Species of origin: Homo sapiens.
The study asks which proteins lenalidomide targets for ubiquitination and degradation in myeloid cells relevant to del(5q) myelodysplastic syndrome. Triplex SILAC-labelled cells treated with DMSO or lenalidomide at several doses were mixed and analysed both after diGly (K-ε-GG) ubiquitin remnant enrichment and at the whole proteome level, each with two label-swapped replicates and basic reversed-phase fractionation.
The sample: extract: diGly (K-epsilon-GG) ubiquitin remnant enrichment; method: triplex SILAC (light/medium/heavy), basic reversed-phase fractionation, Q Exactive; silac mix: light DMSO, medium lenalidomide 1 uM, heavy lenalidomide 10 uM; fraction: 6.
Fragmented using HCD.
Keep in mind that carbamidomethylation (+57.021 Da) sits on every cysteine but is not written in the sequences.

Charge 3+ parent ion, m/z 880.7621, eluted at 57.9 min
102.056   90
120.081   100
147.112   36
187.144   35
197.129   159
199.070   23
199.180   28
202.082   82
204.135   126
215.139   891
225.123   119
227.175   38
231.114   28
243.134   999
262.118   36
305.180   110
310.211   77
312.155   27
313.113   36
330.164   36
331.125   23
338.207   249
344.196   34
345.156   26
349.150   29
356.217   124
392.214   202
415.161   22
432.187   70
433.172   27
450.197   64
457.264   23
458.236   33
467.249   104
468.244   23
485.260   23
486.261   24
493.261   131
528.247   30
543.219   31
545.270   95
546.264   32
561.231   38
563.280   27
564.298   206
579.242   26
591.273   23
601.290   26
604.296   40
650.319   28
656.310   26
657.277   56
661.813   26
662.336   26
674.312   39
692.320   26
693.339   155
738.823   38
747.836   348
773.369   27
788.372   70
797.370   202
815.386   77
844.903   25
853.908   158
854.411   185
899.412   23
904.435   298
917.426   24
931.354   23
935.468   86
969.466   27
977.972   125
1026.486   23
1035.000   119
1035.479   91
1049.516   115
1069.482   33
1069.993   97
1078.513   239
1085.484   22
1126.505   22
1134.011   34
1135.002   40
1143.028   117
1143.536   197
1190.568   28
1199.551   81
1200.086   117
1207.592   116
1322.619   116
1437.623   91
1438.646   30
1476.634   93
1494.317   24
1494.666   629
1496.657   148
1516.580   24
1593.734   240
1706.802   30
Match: ELLESNFTLVGDDGTN[Deamidated]KEATSTGKL (very likely)
Elemental formula: C112H182N28O45
Theoretical neutral mass: 2639.2814 Da
Precursor mass error: -6.4 ppm
Organism: Homo sapiens
Measured neutral mass: 2639.264 Da
Order taken from the database: E1-L2, G14-T15, K17-L25
Assigned peaks: {"1049.516": "y10", "1207.592": "y12 +GT", "604.296": "y12 2+", "1322.619": "y13 +D", "661.813": "y13 2+", "1437.623": "y14 +D", "1494.666": "y15 +G", "747.836": "y15 2+", "1593.734": "y16 +V", "797.370": "y16 2+", "853.908": "y17 2+ +L", "904.435": "y18 2+ +T", "977.972": "y19 2+ +F", "1035.000": "y20 2+ +N", "1078.513": "y21 2+ +S", "1143.028": "y22 2+ +E", "1199.551": "y23 2+ +L", "243.134": "b2 +EL", "356.217": "b3 +L", "485.260": "b4 +E", "1706.802": "b16", "1190.568": "y12-NH3", "1476.634": "y15-H2O", "738.823": "y15-H2O 2+", "788.372": "y16-H2O 2+", "844.903": "y17-H2O 2+", "969.466": "y19-NH3 2+", "1026.486": "y20-NH3 2+", "1069.482": "y21-H2O 2+", "1069.993": "y21-NH3 2+", "1134.011": "y22-H2O 2+", "225.123": "b2-H2O", "338.207": "b3-H2O", "467.249": "b4-H2O", "815.386": "b7-H2O", "917.426": "b8-NH3", "102.056": "a1", "215.139": "a2", "202.082": "int. SN", "262.118": "int. NF", "330.164": "int. LES", "120.081": "immonium F", "854.411": "y17 2+ 13C", "1143.536": "y22 2+ 13C"}